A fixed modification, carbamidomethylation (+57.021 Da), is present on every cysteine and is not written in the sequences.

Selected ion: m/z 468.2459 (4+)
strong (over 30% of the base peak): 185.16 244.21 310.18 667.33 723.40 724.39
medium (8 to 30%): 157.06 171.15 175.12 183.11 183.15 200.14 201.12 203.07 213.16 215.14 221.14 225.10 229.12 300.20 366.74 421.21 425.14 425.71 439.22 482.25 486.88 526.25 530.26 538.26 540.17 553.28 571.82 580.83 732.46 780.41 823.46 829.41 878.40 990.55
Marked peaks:
310.18: y2 +YK
439.22: y3 +E
667.33: y5 +EV
780.41: y6 +I
990.55: y8 +PL
829.41: y14++
553.28: y14+++
213.16: b2 +VI
421.21: y3-H2O
185.16: a2
425.14: internal DDGH
Sequence: VIDDGHDKPLIEVEYK [strong, 90%]
Elemental formula: C84H132N20O28; Calculated mass: 1868.9520 Da; Bonds covered: 6 of 15; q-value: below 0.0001; Taxon: Entamoeba histolytica; Precursor neutral mass: 1868.954 Da

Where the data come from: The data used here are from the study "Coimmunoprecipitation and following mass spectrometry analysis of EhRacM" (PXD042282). Origin (species): Entamoeba histolytica HM-1:IMSS. The sample was digested using trypsin. Data were collected on Orbitrap Fusion Lumos.